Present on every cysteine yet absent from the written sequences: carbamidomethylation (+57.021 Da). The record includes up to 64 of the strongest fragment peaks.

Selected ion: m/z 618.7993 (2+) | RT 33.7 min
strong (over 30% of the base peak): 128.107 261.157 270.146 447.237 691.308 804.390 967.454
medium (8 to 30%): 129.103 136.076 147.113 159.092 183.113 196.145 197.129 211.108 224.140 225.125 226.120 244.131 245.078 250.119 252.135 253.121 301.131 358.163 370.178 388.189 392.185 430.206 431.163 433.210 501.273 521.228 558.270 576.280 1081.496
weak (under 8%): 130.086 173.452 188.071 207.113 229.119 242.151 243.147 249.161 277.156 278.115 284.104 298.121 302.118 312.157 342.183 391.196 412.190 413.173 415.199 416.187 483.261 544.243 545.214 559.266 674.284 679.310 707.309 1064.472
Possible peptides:
- [+42.0106]-LNYLDEWNK - moderate
Measured neutral mass: 1235.584 Da
Annotated peaks:
- a1+, 128.107
- y1-H2O+, 129.103
- y1-NH3+, 130.086
- immonium Y, 136.076
- y1+, 147.113
- immonium W, 159.092
- internal LD, 229.119
- a2+, 242.151
- y2-H2O+, 243.147
- y2-NH3+, 244.131
- internal DE, 245.078
- internal YL-CO, 249.161
- internal NY-CO, 250.119
- b2-H2O+, 252.135
- b2-NH3+, 253.121
- y2+, 261.157
- b2+, 270.146
- internal YL, 277.156
- internal NY, 278.115
- internal WN, 301.131
- internal LDE, 358.163
- internal YLD, 392.185
- b3-H2O+, 415.199
- b3-NH3+, 416.187
- y3-NH3+, 430.206
- b3+, 433.210
- y3+, 447.237
- internal YLDE, 521.228
- internal LDEW, 544.243
- y4-H2O+, 558.270
- y4+, 576.280
- y5-NH3+, 674.284
- y5+, 691.308
- y6+, 804.390
- y7+, 967.454
- y8-NH3+, 1064.472
- y8+, 1081.496

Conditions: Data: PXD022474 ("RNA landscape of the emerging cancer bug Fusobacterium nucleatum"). Organism of origin: Fusobacterium nucleatum subsp. nucleatum ATCC 23726. Recorded for this sample: strain: ATCC 23726. Enzyme used for proteolysis: trypsin. Recorded with HCD fragmentation (instrument: Orbitrap Fusion).